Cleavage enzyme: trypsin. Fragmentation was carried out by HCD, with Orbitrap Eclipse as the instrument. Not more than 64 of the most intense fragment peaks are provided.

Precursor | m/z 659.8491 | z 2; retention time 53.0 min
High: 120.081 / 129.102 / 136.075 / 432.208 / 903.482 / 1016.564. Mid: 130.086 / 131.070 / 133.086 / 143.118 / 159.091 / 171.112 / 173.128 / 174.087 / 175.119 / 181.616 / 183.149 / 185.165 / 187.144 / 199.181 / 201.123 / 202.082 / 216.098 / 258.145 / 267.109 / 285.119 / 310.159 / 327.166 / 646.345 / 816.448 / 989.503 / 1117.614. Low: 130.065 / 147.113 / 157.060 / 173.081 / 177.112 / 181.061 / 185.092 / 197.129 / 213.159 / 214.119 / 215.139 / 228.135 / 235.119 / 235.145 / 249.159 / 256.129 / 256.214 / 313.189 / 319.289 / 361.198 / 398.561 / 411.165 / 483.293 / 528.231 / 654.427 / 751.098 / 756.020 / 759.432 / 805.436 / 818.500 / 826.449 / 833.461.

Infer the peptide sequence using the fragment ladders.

For precursor m/z 659.8491 and charge 2+: neutral mass 1317.684 Da.

In the y series, reading runs from the C-terminus and begins at water plus a proton (19.018):
y1 175.119: +156.101 = R
y2 361.198: +186.079 = W
y4 646.345: +285.147 = a gap that fits E + R, or V + W (order open)
y5 759.432: +113.087 = L/I
y6 816.448: +57.016 = G
y7 903.482: +87.034 = S
y8 1016.564: +113.082 = L/I
y9 1117.614: +101.050 = T
Spacing between the final y ion and MH+: 201.08 = a gap that fits N + S (order open)

Sequence with mass gaps: <gap 201.08>TLSGL<gap 285.147>WR. Any L could be I.

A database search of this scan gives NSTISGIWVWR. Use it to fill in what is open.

- NS: calculated 201.075, observed 201.08
- WV: calculated 285.148, observed 285.147
The whole peptide comes to 1317.683 Da, against 1317.684 measured.

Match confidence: 99%
Fragment assignments: y1 (175.119); y2 (361.198); y4 (646.345); y5 (759.432); y6 (816.448); y7 (903.482); y8 (1016.564); y9 (1117.614); b2 (202.082); b3-H2O (285.119); a2 (174.087); ISG internal (258.145); W immonium (159.091)